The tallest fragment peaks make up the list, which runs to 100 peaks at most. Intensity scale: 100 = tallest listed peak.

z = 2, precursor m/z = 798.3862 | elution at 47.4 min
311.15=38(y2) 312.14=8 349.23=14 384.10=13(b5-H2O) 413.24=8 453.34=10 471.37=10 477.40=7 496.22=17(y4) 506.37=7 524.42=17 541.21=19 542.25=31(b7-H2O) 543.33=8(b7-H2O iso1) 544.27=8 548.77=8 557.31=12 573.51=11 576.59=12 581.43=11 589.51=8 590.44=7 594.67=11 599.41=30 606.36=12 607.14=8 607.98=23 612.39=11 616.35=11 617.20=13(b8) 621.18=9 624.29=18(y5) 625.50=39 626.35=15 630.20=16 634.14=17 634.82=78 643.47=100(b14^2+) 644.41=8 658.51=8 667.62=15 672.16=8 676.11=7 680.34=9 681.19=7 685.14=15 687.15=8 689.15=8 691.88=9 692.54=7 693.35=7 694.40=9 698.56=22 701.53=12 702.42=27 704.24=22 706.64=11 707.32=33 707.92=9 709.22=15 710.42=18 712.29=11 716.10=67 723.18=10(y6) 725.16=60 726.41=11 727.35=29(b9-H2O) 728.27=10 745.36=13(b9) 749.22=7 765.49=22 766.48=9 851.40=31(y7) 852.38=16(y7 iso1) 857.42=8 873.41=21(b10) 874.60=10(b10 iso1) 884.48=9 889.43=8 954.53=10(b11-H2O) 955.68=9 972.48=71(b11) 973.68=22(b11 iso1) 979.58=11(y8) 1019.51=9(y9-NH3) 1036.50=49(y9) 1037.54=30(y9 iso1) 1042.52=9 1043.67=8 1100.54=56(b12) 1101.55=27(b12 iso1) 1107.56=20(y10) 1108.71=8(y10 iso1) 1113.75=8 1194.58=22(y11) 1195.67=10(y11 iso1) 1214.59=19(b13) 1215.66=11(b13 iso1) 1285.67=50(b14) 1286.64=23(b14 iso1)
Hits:
- TAAGTSAGQKVQNAYE - secure
Modified residues: none | Elemental formula: C66H106N20O26 | Mass error: -0.5 ppm | Share of listed intensity explained: 45% | Bonds covered: 10 of 15 | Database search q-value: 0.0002 | Precursor neutral mass: 1594.758 Da | Residues whose order the peaks leave open: T1-T5, Y15-E16

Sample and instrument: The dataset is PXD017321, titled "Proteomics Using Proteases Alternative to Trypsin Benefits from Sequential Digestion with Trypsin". Source organism: Schizosaccharomyces pombe OY26. Sample details: strain: oy26; material: whole cell lysate; extract: in-gel digest with GluC. Peptides were generated by digestion with Glu-C. MS2 spectra: CID, acquired on LTQ Orbitrap Elite. Fragment masses are of low resolution, good to about 0.5 m/z.